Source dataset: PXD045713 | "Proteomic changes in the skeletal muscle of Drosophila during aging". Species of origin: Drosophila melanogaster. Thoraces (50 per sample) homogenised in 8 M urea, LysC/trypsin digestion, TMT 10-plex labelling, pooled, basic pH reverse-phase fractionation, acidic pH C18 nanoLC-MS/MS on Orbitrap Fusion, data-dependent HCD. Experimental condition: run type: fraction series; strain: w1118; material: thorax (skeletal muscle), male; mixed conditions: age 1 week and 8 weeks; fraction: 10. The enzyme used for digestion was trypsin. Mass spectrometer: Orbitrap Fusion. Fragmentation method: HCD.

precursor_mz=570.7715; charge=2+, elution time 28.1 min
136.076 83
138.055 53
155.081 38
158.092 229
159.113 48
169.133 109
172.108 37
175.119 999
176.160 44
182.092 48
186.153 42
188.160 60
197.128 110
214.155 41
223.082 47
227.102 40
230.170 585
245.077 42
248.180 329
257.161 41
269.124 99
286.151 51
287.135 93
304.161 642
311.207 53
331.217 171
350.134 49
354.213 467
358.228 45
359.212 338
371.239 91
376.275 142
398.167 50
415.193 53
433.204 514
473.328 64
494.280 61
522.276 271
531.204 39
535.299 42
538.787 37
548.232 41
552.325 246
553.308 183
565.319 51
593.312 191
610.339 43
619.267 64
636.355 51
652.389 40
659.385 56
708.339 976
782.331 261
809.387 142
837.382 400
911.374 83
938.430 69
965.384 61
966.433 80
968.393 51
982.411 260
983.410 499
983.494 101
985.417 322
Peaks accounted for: 175.12: y1+, 304.16: y2+, 433.20: y3+, 548.23: y4+, 619.27: y5+, 782.33: y6+, 359.21: b1+, 522.28: b2+, 593.31: b3+, 708.34: b4+, 837.38: b5+, 966.43: b6+, 158.09: y1-NH3+, 286.15: y2-H2O+, 287.14: y2-NH3+, 415.19: y3-H2O+, 531.20: y4-NH3+, 331.22: a1+, 494.28: a2+, 565.32: a3+, 809.39: a5+, 938.43: a6+, 245.08: internal DE, 350.13: internal YAD, 136.08: imm. Y, 230.17: cleaved tag
First choice: [TMT6plex]-EYADEER
Reliability: 99%
PTMs: a TMT 6/10/11-plex tag on the N-terminus | Protein match: Heat shock protein 75 kDa, mitochondrial (Trap1, A1Z6L9) | Species: Drosophila melanogaster | Measured neutral mass: 1139.528 Da | Residues the ladder does not order: none